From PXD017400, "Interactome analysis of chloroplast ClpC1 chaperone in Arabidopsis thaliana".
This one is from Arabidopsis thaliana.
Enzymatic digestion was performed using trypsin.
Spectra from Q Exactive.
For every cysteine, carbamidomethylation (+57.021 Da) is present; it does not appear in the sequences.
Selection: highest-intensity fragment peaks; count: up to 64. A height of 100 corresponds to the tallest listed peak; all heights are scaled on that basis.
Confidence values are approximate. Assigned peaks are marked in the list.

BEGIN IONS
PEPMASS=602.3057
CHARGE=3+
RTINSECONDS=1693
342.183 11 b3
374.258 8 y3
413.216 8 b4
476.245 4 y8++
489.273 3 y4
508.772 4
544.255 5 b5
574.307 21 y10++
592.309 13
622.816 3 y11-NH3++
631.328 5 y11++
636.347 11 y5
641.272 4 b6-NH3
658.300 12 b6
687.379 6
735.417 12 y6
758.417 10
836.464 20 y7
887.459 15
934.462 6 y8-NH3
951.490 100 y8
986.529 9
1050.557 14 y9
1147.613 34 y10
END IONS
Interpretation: NQVAMNPVN[Deamidated]TVFDAKR
Posterior probability: 0.99
PTMs: deamidation on N9 | Molecular formula: C77H125N23O25S | Calculated monoisotopic mass: 1803.8938 Da | Explained intensity: 83% | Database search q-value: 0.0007 | Stretches of unproven order: N1-V3, A14-R16